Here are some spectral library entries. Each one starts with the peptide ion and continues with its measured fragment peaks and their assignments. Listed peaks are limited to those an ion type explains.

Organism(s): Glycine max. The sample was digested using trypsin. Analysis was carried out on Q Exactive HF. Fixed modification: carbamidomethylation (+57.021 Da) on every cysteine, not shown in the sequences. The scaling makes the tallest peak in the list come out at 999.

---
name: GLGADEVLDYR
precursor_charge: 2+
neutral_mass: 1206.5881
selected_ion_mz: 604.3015
mz_array: [86.097,101.071,129.066,136.076,143.118,171.113,175.119,200.139,217.082,228.134,244.093,245.076,321.156,338.182,453.209,566.293,665.361,794.404,909.429,980.471,1037.489]
intensity_array: [724,104,93,166,999,325,197,109,47,383,92,127,56,998,100,176,194,171,279,72,336]
ann: ["immonium L/I","int GA-CO","int GA","immonium Y","a2","b2","y1","a3","int DE-CO","b3","int GAD","int DE","y2-NH3","y2","y3","y4","y5","y6","y7","y8","y9"]
Assignment confidence: secure, 99%

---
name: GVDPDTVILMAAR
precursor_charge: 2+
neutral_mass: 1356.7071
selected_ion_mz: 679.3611
mz_array: [129.102,157.097,173.128,175.119,185.092,201.123,213.087,272.124,296.122,314.134,317.193,328.114,413.204,448.232,561.318,674.401,773.469,874.520,989.539,1086.597]
intensity_array: [999,415,182,361,207,123,409,139,160,246,112,134,135,237,441,638,284,307,220,377]
ann: ["a2","b2","int TV-CO","y1","int DP-CO","int TV","int DP","b3","int PDT-H2O","int PDT","y3","int DPD","int PDTV","y4","y5","y6","y7","y8","y9","y10"]
Assignment confidence: secure, 99%